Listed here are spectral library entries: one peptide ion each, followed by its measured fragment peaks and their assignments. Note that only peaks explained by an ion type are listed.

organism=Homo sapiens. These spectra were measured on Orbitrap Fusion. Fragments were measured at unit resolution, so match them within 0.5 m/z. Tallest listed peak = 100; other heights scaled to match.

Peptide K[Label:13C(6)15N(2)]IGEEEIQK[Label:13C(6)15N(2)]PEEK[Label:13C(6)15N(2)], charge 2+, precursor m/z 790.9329
137.12 100 y(1)-H2O
266.12 22 y(2)-H2O
284.15 24 y(2)
510.24 89 y(4)
646.27 27 y(5)
666.44 28 y(11)^2
723.02 36 y(12)^2
774.38 23 y(6)
781.74 38 precursor-H2O^2
807.38 20 b(7)
935.44 24 b(8)
1071.50 33 b(9)
1331.60 48 y(11)
1332.55 36 y(11) iso1
ID confidence: near certain, 99%

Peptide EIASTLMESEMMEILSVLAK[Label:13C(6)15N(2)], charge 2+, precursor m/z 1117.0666
215.18 100 a(2)
226.20 42 y(2)
243.15 71 b(2)
296.19 51 b(3)-H2O
314.21 39 b(3)
339.29 69 y(3)
438.30 32 y(4)
484.28 69 b(5)-H2O
502.26 34 b(5)
525.40 79 y(5)
526.34 34 y(5) iso1
597.31 45 b(6)-H2O
615.33 35 b(6)
638.45 67 y(6)
751.52 42 y(7)
880.53 36 y(8)
1011.56 51 y(9)
1142.60 57 y(10)
1143.57 40 y(10) iso1
1271.59 37 y(11)
1272.57 30 y(11) iso1
1358.64 93 y(12)
1359.65 87 y(12) iso1
1487.66 82 y(13)
1488.63 88 y(13) iso1
1618.68 80 y(14)
1619.62 95 y(14) iso1
ID confidence: near certain, 99%

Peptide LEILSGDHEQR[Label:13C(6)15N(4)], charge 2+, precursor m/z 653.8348
185.13 10 y(1)
215.17 43 a(2)
243.13 100 b(2)
313.16 18 y(2)
356.21 24 b(3)
357.15 5 b(3) iso1
376.20 4 y(6)^2
419.68 19 y(7)^2
442.21 6 y(3)
467.36 4 y(8)-H2O^2
476.41 19 y(8)^2
532.89 12 y(9)^2
579.27 45 y(4)
580.23 9 y(4) iso1
597.39 5 y(10)^2
694.27 5 y(5)
751.27 25 y(6)
752.30 11 y(6) iso1
820.27 9 y(7)-H2O
837.41 7 a(8)
838.34 83 y(7)
839.31 32 y(7) iso1
933.36 7 y(8)-H2O
951.36 60 y(8)
952.33 29 y(8) iso1
1046.40 4 y(9)-H2O
1064.48 28 y(9)
1065.46 14 y(9) iso1
1193.50 4 y(10)
ID confidence: near certain, 99%